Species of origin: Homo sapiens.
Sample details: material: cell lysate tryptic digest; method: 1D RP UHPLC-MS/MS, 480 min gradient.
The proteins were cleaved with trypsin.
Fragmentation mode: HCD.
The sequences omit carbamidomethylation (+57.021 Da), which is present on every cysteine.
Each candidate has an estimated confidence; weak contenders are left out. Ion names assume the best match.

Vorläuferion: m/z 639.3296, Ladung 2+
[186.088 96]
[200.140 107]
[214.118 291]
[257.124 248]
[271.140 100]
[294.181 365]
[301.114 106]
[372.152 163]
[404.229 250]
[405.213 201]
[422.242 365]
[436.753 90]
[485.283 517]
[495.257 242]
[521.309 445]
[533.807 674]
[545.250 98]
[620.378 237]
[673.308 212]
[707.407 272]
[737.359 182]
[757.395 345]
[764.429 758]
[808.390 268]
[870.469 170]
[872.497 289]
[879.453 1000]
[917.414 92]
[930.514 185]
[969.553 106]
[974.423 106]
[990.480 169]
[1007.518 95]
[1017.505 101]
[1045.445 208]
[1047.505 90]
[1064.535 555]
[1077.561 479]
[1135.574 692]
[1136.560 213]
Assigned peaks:
294.181  y2
422.242  y3
521.309  y4
620.378  y5
707.407  y6
764.429  y7
879.453  y8
1007.518  y9
1064.535  y10
1135.574  y11
214.118  b2
271.140  b3
404.229  y3-18
405.213  y3-17
990.480  y9-17
495.257  y9-18^2
1047.505  y10-17
186.088  internal-GQ
257.124  internal-AGQ
301.114  internal-GQD
372.152  internal-AGQD
Call: [Carbamyl]-VAGQDGSVVQFK
Confidence: 99%
Could also be: n/a
Modifications: carbamylation on the N-terminus; Calculated mass: 1276.6412 Da; Bonds covered: 10 of 11; Order not shown by the fragments: F11-K12